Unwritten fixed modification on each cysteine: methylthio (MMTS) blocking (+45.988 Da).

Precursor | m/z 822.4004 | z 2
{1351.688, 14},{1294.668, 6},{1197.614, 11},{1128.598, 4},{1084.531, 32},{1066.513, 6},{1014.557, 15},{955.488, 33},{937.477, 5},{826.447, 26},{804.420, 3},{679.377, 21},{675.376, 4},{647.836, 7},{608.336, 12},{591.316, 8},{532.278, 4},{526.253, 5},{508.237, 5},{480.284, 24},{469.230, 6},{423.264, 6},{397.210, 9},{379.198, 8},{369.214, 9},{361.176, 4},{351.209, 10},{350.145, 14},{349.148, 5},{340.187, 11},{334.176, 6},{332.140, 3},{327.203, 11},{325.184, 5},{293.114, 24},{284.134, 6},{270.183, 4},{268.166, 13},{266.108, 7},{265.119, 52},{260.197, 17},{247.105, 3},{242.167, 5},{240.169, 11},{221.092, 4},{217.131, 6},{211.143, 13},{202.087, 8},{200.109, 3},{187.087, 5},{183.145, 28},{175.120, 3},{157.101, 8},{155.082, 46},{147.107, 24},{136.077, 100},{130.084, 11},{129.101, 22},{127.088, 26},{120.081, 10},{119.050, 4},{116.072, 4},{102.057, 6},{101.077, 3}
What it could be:
#1 YEGPLEEFAQGYLK, probability 99%
Calculated monoisotopic mass: 1642.7879 Da; Precursor error: -1.0 ppm; Share of listed intensity explained: 72%; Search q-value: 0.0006; Residues whose order the peaks leave open: Y1-E2, L13-K14
Fragment ions: imm. E at 102.06, imm. F at 120.08, GP-CO internal at 127.09, y(1)-H2O at 129.10, y(1)-NH3 at 130.08, imm. Y at 136.08, GP internal at 155.08, PL internal at 211.14, GY internal at 221.09, y(2) at 260.20, a(2) at 265.12, GPL internal at 268.17, b(2) at 293.11, GYL internal at 334.18, PLE internal at 340.19, QGY internal at 349.15, EGPL internal at 397.21, y(3) at 423.26, PLEE internal at 469.23, y(4) at 480.28, y(5)-NH3 at 591.32, y(5) at 608.34, y(11)²⁺ at 647.84, y(6) at 679.38, y(7) at 826.45, y(8)-H2O at 937.48, y(8) at 955.49, y(9)-H2O at 1066.51, y(9) at 1084.53, y(10) at 1197.61, y(11) at 1294.67, y(12) at 1351.69

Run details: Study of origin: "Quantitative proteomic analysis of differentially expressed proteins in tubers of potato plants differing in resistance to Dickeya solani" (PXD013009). Biological source: Solanum tuberosum. Recorded for this sample: material: tuber tissue. Cleavage enzyme: trypsin. Mass spectrometer used: Q Exactive.